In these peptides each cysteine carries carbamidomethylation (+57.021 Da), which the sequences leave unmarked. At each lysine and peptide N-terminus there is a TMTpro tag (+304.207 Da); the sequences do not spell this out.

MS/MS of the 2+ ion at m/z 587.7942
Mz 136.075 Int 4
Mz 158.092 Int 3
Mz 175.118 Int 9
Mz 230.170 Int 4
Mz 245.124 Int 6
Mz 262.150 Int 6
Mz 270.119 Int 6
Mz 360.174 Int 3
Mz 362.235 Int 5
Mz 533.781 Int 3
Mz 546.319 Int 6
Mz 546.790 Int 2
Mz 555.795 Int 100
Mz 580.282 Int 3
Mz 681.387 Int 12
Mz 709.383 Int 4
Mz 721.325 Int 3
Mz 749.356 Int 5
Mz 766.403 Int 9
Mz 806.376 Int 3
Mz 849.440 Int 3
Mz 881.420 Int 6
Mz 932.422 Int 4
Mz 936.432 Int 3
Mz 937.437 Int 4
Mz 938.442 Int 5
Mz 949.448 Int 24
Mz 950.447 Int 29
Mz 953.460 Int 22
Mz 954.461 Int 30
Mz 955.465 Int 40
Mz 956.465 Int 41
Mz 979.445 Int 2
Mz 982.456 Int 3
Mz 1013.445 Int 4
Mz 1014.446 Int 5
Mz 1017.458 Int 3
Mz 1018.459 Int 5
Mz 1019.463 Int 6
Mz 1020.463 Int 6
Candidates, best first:
#1 GPSYGM(ox)SR, 90%
Mods: oxidation on M6
Monoisotopic mass: 1173.5773 Da
Mass error: -2.9 ppm
Matched intensity: 39%
Bonds covered: 6 of 7
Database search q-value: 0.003
Taxon: Homo sapiens
Neutral mass: 1173.574 Da
Residues whose order the peaks leave open: P2-S3
Peak annotations: immonium Y 136.075 | y1-NH3 158.092 | y1 175.118 | y2-NH3 245.124 | y2 262.150 | b1 362.235 | b3 546.319 | prec-CH4SO 2+ 555.795 | a4 681.387 | b4 709.383 | y7-CH4SO 749.356 | b5 766.403 | b6-CH4SO 849.440 | b7-H2O 982.456

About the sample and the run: The sample comes from Homo sapiens. The peptides result from digestion with trypsin. Fragment spectra were generated by HCD and measured on Orbitrap Exploris 480.